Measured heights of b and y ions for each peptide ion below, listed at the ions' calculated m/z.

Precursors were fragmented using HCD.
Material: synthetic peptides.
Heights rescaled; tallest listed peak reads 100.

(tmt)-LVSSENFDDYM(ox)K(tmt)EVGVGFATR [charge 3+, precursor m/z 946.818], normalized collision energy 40
175.119 38 y1
276.167 8 y2
343.254 100 b1
347.204 6 y3
442.323 45 b2
494.272 6 y4
529.355 25 b3
551.294 15 y5
616.387 17 b4
646.880 8 y10(2+)
650.362 6 y6
707.383 23 y7
745.429 28 b5
806.452 26 y8
859.472 22 b6
935.495 18 y9
990.490 3 y15(2+)
1006.541 6 b7
1047.512 3 y16(2+)
1121.568 17 b8
1236.595 25 b9
1292.752 7 y10
1399.658 5 b10

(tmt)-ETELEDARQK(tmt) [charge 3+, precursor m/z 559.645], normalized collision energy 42
330.721 2 y3(2+)
359.213 13 b1
366.240 100 y4(2+)
376.276 17 y1
423.753 5 y5(2+)
460.260 6 b2
504.334 15 y2
544.817 3 y7(2+)
587.301 1 b8(2+)
589.303 20 b3
659.862 2 y9(2+)
702.387 7 b4
831.430 4 b5
946.457 11 b6

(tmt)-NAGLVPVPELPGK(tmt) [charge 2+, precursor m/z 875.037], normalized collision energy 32
344.213 9 b1
376.276 8 y1
415.250 9 b2
433.297 1 y2
435.268 2 y6(2+)
472.272 12 b3
530.350 63 y3
585.356 56 b4
643.434 14 y4
684.424 100 b5
772.477 1 y5
781.477 3 b6
869.529 58 y6
880.545 26 b7
968.598 3 y7
1065.651 69 y8
1106.641 6 b9
1164.719 9 y9
1219.725 8 b10
1277.803 1 y10
1334.824 3 y11
1405.862 2 y12

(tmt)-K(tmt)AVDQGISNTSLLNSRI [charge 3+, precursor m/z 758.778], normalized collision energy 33
288.203 2 y2
294.218 3 b1(2+)
329.736 8 b2(2+)
375.235 4 y3
379.270 12 b3(2+)
436.784 100 b4(2+)
489.278 7 y4
500.813 17 b5(2+)
529.324 45 b6(2+)
585.866 34 b7(2+)
587.428 3 b1
602.362 9 y5
629.382 16 b8(2+)
658.465 1 b2
686.403 12 b9(2+)
736.927 10 b10(2+)
757.534 2 b3
780.443 8 b11(2+)
802.478 13 y7
836.985 5 b12(2+)
872.561 4 b4
893.527 2 b13(2+)
903.526 8 y8
950.549 1 b14(2+)
994.065 1 b15(2+)
1000.619 2 b5
1017.569 7 y9
1057.641 3 b6
1104.601 20 y10
1170.725 2 b7
1217.685 2 y11
1274.706 4 y12
1402.765 7 y13
1517.792 1 y14

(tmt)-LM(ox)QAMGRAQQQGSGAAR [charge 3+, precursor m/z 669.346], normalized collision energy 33
175.119 100 y1
246.156 8 y2
317.193 5 y3
343.254 23 b1
374.215 14 y4
461.247 10 y5
490.290 4 b2
517.278 3 b7(2+)
518.268 26 y6
593.805 7 y12(2+)
618.348 7 b3
646.327 20 y7
689.385 8 b4
694.844 10 y14(2+)
758.874 11 y15(2+)
774.385 22 y8
820.426 5 b5
832.391 4 y16(2+)
845.422 5 b14(2+)
902.444 16 y9
916.459 5 b16(2+)
973.481 24 y10

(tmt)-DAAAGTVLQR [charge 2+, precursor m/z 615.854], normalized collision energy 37
175.119 57 y1
303.178 6 y2
345.197 46 b1
416.234 21 b2
487.271 30 b3
515.330 6 y4
558.308 22 b4
615.330 61 b5
673.399 16 y6
716.378 94 b6
744.436 21 y7
815.446 85 b7
886.510 100 y9
928.530 31 b8
1056.589 16 b9